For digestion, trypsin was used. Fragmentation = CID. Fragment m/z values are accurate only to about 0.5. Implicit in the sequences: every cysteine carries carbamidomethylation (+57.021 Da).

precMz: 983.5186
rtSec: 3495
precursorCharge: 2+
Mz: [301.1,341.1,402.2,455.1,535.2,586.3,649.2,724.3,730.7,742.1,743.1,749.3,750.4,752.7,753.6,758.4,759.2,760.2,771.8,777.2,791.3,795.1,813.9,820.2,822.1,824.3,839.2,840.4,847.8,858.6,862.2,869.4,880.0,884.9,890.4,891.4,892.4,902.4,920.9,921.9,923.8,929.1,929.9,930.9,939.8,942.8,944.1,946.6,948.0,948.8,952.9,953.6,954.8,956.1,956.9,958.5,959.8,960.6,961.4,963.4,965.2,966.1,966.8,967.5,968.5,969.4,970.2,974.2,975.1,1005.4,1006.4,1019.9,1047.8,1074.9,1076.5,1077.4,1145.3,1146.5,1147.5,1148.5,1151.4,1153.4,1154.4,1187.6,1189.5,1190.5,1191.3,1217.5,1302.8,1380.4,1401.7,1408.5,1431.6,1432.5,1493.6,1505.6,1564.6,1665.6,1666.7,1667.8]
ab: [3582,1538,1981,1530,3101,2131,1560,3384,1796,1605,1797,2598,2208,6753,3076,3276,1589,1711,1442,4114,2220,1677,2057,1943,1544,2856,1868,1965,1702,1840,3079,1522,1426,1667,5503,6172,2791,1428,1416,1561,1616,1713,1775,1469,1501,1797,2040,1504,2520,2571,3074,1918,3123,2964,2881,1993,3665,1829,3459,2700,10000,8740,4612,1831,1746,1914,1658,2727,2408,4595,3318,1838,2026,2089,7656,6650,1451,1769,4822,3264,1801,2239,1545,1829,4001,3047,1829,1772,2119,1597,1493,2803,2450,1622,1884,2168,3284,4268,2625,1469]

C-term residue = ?
That is lysine (K).

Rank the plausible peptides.
- GKYADELIANAAYIATPGK | 99%

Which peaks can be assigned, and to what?
301.1: y3, 402.2: y4 or b4-H2O, 535.2: b5, 586.3: y6, 749.3: y7, 760.2: b7-NH3, 777.2: b7, 820.2: y8, 890.4: b8, 891.4: y9, 892.4: y9 isotope, 954.8: y18 2+, 961.4: b9, 1005.4: y10, 1006.4: y10 isotope, 1076.5: y11, 1077.4: y11 isotope, 1146.5: b11, 1189.5: y12, 1190.5: y12 isotope, 1217.5: b12, 1302.8: y13, 1380.4: b13, 1431.6: y14, 1432.5: y14 isotope, 1493.6: b14, 1564.6: b15, 1665.6: b16, 1666.7: b16 isotope

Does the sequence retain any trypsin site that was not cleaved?
After K2; 1 in total.

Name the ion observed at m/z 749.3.
What appears at m/z 749.3 is y7, namely the last 7 residues (YIATPGK), charge 1+.

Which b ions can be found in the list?
b5, b7, b8, b9, b11, b12, b13, b14, b15 and b16.

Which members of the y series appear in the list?
y3, y6, y7, y8, y9, y10, y11, y12, y13, y14 and y18.